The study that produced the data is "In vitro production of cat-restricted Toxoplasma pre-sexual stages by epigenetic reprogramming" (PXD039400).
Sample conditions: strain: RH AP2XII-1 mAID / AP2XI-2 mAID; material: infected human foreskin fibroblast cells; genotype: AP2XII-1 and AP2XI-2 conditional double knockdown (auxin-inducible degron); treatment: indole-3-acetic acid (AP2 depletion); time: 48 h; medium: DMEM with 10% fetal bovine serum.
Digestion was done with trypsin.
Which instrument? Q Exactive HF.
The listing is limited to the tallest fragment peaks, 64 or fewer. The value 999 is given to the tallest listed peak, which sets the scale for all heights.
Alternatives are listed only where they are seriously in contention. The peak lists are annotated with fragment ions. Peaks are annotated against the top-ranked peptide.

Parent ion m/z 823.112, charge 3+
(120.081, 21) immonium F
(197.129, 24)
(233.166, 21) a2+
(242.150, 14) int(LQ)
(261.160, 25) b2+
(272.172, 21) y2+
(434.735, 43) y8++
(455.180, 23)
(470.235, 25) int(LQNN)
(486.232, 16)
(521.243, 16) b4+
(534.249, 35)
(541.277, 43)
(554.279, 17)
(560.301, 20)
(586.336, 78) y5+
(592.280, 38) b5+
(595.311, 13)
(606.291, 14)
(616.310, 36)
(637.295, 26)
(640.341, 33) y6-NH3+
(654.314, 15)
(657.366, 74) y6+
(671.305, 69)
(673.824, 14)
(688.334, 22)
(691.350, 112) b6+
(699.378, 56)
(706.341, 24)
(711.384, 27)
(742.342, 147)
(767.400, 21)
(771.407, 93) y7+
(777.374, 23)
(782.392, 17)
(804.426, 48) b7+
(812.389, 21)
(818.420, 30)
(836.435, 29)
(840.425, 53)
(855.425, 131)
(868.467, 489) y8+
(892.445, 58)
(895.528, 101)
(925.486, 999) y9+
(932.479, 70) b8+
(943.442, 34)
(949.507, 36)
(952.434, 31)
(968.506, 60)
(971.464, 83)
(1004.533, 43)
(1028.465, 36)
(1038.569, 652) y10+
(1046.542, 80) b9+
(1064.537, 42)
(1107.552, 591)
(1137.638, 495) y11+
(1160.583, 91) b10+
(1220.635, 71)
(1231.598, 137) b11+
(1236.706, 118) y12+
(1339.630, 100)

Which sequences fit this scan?
FLMEAVLQNNAVVLGPNASNLPR - 0.99